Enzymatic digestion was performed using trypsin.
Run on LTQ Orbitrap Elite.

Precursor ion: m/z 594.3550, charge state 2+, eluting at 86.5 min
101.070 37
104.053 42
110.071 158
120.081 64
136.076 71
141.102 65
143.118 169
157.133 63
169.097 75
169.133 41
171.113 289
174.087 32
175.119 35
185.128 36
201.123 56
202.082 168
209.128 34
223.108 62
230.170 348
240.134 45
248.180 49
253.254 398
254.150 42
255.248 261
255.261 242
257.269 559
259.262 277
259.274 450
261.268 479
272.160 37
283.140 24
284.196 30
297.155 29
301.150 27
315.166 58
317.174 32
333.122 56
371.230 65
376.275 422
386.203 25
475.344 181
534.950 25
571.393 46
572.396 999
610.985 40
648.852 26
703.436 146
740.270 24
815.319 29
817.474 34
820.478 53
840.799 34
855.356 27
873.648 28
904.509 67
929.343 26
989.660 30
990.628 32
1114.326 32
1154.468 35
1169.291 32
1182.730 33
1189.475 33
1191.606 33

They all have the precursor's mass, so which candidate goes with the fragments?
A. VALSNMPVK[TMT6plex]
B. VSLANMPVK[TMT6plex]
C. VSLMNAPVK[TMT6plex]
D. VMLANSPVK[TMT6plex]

Option A: VALSNMPVK[TMT6plex].

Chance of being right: 99%
Assigned peaks: 376.275 = y1, 475.344 = y2, 572.396 = y3, 703.436 = y4, 817.474 = y5, 904.509 = y6, 171.113 = b2, 284.196 = b3, 371.230 = b4, 143.118 = a2, 254.150 = internal ALS-H2O, 272.160 = internal ALS, 297.155 = internal LSN-H2O, 315.166 = internal LSN, 333.122 = internal SNM, 386.203 = internal ALSN, 104.053 = immonium M, 230.170 = whole tag